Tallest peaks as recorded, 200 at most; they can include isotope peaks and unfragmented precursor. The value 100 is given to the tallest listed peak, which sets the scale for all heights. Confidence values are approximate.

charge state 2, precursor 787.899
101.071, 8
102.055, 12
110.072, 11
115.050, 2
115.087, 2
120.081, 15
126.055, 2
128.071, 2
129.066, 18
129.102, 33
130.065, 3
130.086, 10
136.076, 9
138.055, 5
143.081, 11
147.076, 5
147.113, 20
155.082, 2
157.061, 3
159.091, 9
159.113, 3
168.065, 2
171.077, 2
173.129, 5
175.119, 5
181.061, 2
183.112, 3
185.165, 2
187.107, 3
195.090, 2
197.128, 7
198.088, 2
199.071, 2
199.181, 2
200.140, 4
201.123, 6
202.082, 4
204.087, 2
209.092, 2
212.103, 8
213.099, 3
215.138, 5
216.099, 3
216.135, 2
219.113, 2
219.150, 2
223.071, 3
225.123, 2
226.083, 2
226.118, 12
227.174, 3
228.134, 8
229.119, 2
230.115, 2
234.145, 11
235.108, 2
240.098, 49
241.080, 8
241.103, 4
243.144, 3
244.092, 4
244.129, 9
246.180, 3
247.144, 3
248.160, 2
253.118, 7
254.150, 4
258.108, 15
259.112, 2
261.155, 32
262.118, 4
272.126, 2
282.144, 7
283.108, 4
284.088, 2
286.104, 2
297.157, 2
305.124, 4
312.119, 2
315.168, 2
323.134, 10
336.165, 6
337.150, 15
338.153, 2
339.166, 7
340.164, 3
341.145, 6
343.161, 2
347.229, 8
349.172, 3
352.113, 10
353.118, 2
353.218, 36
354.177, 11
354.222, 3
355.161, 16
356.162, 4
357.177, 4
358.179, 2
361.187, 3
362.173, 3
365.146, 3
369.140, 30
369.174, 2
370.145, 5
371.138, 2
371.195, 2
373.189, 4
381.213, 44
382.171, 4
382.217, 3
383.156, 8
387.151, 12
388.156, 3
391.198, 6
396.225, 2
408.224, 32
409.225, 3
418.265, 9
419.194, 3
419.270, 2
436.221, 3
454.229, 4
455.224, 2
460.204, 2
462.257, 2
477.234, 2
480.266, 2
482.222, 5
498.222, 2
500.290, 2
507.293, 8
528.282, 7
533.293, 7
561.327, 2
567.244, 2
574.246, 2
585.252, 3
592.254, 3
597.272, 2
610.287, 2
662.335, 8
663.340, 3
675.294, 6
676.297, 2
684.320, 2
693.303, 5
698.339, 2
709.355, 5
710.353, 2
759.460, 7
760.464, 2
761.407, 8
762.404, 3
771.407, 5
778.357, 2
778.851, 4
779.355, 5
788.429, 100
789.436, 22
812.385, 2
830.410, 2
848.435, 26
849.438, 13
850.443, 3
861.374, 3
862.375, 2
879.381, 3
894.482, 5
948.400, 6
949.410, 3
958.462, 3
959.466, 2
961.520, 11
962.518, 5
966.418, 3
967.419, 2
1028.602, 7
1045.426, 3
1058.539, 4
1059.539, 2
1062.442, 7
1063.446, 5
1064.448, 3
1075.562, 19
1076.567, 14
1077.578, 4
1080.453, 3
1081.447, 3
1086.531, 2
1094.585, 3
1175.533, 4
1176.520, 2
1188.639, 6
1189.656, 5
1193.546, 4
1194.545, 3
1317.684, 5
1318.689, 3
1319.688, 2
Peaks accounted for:
101.071	Imm-Q
102.055	a1+
129.102	y1-H2O+
130.086	y1-NH3+
147.113	y1+
230.115	a2+
240.098	b2-H2O+
241.080	b2-NH3+
241.103	b2-H2O+ isotope
246.180	y2+
258.108	b2+
259.112	b2+ isotope
297.157	internal NLS-H2O
315.168	internal NLS
339.166	internal EIN-H2O
347.229	y3+
357.177	internal EIN
358.179	internal EIN isotope
369.140	b3-H2O+
370.145	b3-H2O+ isotope
371.195	internal QEI
387.151	b3+
388.156	b3+ isotope
418.265	y4+
419.270	y4+ isotope
482.222	b4-H2O+
533.293	y5+
662.335	y6+
663.340	y6+ isotope
709.355	b6-H2O+
710.353	b6-H2O+ isotope
761.407	y7+
762.404	y7+ isotope
848.435	y8+
849.438	y8+ isotope
850.443	y8+ 2nd isotope
961.520	y9+
962.518	y9+ isotope
1058.539	y10-NH3+
1059.539	y10-NH3+ isotope
1075.562	y10+
1076.567	y10+ isotope
1077.578	y10+ 2nd isotope
1188.639	y11+
1317.684	y12+
1318.689	y12+ isotope
1319.688	y12+ 2nd isotope
Sequence: EQEINLSVEDATVK [confident]
Intensity explained: 32%
Bond coverage: 12 of 13
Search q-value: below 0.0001
Neutral mass: 1573.783 Da
Stretches of unproven order: E1-Q2

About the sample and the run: Organism(s): Drosophila melanogaster. The digestion used trypsin. Spectra were acquired by HCD fragmentation; the instrument was Q Exactive.